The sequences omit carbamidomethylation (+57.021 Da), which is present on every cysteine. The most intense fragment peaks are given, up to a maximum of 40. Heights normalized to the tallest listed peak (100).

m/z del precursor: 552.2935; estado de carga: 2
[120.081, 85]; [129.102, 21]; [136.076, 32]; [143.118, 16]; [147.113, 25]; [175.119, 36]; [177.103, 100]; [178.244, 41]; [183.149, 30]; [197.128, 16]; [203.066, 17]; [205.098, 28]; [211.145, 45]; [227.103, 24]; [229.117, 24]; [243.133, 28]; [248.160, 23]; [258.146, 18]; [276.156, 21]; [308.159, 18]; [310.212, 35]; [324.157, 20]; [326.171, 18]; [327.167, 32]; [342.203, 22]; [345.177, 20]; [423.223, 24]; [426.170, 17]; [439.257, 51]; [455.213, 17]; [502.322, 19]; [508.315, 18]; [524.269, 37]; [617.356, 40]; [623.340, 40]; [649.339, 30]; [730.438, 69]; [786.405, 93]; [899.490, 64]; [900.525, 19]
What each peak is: 147.113 = y1 | 248.160 = y2 | 508.315 = y4 | 623.340 = y5 | 786.405 = y6 | 899.490 = y7 | 205.098 = b2 | 129.102 = y1-18 | 177.103 = a2 | 426.170 = int. YDF | 120.081 = immonium F | 136.076 = immonium Y
Candidate peptides:
* GFLYDFITK (secure, 99%)
Modified residues: none; Calculated mass: 1102.5699 Da; Cleavages seen: 6 of 8; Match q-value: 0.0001

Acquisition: Sample source (organism): Moorella thermoacetica ATCC 39073. Conditions of this sample: strain: ATCC 39073. The sample was digested using trypsin. Fragmentation was carried out by HCD, with Orbitrap Fusion Lumos as the instrument.